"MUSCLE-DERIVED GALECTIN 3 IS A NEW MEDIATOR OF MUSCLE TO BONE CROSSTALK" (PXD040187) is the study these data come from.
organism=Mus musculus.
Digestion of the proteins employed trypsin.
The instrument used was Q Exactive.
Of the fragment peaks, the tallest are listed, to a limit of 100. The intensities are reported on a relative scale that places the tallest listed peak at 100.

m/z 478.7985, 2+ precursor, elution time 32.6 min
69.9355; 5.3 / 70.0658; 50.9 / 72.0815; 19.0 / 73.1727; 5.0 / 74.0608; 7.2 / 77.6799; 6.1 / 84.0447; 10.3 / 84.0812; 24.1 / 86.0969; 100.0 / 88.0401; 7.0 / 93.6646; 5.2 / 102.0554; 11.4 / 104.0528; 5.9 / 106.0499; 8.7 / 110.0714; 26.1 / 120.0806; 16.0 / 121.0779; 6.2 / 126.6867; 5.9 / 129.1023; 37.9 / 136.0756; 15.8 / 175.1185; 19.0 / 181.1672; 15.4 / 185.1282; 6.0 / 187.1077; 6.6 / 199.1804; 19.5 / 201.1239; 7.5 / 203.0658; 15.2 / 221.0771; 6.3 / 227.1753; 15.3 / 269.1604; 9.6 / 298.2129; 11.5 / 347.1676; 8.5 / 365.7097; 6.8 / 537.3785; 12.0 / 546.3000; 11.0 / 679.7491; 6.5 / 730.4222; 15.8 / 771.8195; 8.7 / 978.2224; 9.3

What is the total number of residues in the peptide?
A total of 9 residues.

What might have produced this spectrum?
1) LLALAKGDR: 98%

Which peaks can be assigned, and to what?
mz,ion
84.08,imm K-NH3
86.10,imm L/I
88.04,imm D
175.12,y1+
199.18,a2+
227.18,b2+
298.21,b3+
347.17,y3+
365.71,y7++
546.30,y5+
730.42,y7+

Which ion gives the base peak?
Ion imm L/I is the peak at m/z 86.0969: the immonium ion of leucine or isoleucine.

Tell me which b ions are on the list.
b2 and b3.

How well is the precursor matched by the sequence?
Theory gives m/z 478.7980; the error is then +1.0 ppm.